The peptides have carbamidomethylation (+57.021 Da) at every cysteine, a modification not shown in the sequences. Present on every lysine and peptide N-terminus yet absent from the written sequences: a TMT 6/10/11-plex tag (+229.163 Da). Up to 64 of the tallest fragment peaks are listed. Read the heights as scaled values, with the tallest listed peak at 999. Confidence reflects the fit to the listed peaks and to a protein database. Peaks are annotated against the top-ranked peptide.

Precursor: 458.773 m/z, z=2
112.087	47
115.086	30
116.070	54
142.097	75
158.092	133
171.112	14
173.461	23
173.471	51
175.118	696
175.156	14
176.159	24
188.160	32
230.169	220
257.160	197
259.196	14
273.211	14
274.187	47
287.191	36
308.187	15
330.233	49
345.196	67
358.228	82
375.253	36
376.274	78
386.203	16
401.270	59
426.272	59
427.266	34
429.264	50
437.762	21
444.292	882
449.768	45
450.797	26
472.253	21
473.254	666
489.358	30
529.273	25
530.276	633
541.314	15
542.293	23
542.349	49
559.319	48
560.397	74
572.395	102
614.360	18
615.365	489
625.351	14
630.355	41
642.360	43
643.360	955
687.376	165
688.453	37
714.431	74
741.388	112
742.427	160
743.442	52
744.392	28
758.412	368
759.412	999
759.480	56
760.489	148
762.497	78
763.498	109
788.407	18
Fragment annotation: 175.118 y1 +R; 274.187 y2 +V; 444.292 y4 +GI; 559.319 y5 +D; 630.355 y6 +A; 287.191 b1 +G; 358.228 b2 +A; 473.254 b3 +D; 530.276 b4 +G; 643.360 b5 +I; 742.427 b6 +V; 158.092 y1-NH3; 257.160 y2-NH3; 427.266 y4-NH3; 542.293 y5-NH3; 625.351 b5-H2O; 259.196 a1; 330.233 a2; 615.365 a5; 714.431 a6; 449.768 p-H2O++; 171.112 int GI; 112.087 immonium R-NH3; 230.169 whole tag
Candidates:
- GADGIVR, secure, 99%
Modifications: only the fixed ones
Formula: C36[13C]4H70N11[15N]O12
Intensity explained: 63%
Bond coverage: 6 of 6
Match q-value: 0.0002
Protein: Cellobiose dehydrogenase-like protein (CTHT_0022390, G0S434)
Location: 611-617
Protein's organism: Chaetomium thermophilum
Measured neutral mass: 915.531 Da

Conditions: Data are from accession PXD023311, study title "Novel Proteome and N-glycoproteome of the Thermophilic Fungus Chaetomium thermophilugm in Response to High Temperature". The sample is from Thermochaetoides thermophila. Sample conditions: strain: CGMCC 3.17990; material: mycelium; medium: CCM medium; time: 3 days growth; temperature: 30, 50 and 55 °C mixed in one TMT set; fraction: 14. Proteolysis: trypsin. For these measurements the instrument was Q Exactive Plus and fragmentation was done by HCD.